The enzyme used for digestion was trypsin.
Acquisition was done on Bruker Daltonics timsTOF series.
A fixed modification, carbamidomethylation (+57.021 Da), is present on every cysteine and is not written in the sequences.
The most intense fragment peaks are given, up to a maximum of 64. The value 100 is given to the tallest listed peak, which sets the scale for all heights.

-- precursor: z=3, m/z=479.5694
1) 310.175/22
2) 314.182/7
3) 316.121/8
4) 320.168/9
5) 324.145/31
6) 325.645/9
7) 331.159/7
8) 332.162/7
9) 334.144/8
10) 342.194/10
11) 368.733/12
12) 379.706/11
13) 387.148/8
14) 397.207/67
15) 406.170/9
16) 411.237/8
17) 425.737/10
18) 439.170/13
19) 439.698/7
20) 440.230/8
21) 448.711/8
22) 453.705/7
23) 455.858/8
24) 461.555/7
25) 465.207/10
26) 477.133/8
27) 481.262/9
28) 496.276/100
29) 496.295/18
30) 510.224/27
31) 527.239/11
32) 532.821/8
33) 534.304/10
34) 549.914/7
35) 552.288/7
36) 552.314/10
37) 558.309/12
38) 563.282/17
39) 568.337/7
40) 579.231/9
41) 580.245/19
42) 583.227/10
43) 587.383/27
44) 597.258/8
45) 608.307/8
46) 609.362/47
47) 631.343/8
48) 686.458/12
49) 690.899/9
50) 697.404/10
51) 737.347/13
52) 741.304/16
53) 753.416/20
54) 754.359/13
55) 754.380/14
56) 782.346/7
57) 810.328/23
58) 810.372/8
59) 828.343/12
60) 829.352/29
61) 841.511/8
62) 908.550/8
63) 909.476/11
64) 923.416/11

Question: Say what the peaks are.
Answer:
y2 +YK	310.175
y3 +S	397.207
y4 +V	496.276
y5 +L	609.362
y7 +GS	753.416
b2 +WH	324.145
b3 +W	510.224
b4 +S	597.258
b6 +SG	741.304
b7 +S	828.343
y9-18	909.476
b7-18	810.328
b8-18	923.416

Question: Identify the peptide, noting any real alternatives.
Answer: {"WHWSSGSLVSYK": 0.99}

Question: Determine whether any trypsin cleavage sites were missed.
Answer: There are none.